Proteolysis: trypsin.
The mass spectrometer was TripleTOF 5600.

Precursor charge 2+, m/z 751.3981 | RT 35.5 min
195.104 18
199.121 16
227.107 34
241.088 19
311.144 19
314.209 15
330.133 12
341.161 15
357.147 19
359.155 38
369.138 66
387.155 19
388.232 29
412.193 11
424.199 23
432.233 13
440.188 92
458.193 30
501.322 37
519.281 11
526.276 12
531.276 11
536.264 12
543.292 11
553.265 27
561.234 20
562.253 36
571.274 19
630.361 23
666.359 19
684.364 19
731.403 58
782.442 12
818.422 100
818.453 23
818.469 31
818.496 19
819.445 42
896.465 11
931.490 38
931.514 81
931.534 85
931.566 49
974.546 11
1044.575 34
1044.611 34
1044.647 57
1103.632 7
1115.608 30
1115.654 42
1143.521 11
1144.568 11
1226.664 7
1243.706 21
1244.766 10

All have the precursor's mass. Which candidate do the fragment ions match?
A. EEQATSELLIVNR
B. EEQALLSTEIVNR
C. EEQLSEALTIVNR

Option B. Number of matched b and y ions: 7 for A, 13 for B and 5 for C.

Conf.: very high, 99%
Annotation: b2-H2O (241.088), internal LLS (314.209), a3 (359.155), b3-H2O (369.138), b3 (387.155), y3 (388.232), b4-H2O (440.188), b4 (458.193), y4 (501.322), b5-H2O (553.265), b5 (571.274), y5 (630.361), b6-H2O (666.359), b6 (684.364), y6 (731.403), y7 (818.422), y8 (931.514), y9 (1044.611), y10 (1115.654), y11-NH3 (1226.664), y11 (1243.706)